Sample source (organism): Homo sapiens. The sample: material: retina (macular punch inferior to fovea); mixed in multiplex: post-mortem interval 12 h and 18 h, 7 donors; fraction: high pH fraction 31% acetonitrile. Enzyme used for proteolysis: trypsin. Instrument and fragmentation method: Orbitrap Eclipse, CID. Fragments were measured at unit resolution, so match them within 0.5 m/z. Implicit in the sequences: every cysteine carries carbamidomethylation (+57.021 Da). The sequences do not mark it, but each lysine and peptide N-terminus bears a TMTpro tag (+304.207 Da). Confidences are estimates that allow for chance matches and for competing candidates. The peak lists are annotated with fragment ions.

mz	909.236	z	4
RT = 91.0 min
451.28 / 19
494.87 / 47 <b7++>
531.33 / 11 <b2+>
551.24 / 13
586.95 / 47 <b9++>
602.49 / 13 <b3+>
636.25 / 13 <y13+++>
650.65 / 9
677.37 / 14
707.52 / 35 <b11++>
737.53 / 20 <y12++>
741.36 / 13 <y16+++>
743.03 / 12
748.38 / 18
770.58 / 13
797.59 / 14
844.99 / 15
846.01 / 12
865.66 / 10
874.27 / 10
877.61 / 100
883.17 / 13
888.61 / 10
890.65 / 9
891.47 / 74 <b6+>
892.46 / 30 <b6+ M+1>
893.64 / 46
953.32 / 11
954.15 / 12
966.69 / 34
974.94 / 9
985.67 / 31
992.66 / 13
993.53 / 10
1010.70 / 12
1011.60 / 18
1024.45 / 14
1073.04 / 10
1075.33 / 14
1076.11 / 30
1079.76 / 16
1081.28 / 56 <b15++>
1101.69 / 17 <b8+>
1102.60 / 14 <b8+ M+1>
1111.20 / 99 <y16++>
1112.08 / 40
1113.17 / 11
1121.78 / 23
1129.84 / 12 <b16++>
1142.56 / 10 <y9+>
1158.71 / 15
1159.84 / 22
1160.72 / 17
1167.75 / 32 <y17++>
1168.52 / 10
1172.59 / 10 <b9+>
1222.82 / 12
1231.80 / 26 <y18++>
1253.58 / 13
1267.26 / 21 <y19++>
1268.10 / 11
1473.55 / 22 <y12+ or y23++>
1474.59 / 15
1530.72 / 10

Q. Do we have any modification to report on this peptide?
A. Yes. Present: oxidation on M22.

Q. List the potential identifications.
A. LLASSDPLAQIAEDKPYAELWM(ox)GTHPR
Certainty: very strong, 99%